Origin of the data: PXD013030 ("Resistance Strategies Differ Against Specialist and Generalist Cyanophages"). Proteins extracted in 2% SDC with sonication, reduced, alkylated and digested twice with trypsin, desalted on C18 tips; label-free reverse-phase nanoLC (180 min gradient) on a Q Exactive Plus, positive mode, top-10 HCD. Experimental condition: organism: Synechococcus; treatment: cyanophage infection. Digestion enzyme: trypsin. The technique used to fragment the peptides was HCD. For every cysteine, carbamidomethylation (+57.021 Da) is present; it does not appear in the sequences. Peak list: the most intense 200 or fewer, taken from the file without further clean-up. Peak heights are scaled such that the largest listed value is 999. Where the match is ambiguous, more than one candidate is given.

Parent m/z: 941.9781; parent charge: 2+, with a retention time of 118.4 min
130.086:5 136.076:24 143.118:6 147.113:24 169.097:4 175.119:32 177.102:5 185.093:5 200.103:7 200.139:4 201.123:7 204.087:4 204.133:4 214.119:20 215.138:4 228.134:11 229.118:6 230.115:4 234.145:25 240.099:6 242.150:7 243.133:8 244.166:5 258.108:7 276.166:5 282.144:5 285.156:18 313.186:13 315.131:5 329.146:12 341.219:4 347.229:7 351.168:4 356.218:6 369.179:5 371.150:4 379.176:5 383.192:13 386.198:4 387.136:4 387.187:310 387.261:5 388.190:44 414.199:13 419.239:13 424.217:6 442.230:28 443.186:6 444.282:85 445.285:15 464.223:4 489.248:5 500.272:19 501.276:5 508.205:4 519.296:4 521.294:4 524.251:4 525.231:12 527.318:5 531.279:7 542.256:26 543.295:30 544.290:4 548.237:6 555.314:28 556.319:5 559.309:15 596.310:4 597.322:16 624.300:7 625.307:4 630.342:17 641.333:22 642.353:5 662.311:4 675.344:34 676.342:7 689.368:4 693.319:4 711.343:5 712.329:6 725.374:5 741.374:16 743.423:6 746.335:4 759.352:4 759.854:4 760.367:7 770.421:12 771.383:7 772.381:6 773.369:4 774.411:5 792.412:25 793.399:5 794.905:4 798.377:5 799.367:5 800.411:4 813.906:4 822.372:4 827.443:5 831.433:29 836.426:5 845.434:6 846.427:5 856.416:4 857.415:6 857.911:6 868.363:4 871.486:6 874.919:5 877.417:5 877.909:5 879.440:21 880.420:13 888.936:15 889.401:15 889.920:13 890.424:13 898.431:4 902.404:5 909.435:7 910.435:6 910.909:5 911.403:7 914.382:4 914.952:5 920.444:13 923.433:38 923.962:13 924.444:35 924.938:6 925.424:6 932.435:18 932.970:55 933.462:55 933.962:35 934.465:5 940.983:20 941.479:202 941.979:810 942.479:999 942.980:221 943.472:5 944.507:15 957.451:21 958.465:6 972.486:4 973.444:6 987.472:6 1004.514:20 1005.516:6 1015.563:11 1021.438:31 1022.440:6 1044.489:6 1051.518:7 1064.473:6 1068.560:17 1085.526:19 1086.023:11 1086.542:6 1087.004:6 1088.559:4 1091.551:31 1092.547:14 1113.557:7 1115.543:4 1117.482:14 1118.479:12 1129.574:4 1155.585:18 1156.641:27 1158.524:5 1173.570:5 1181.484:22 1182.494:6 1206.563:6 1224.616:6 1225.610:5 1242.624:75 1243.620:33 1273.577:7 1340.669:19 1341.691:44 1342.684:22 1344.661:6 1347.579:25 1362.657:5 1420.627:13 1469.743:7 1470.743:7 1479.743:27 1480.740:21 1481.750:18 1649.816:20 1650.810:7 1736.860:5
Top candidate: unassigned
Neutral mass: 1881.942 Da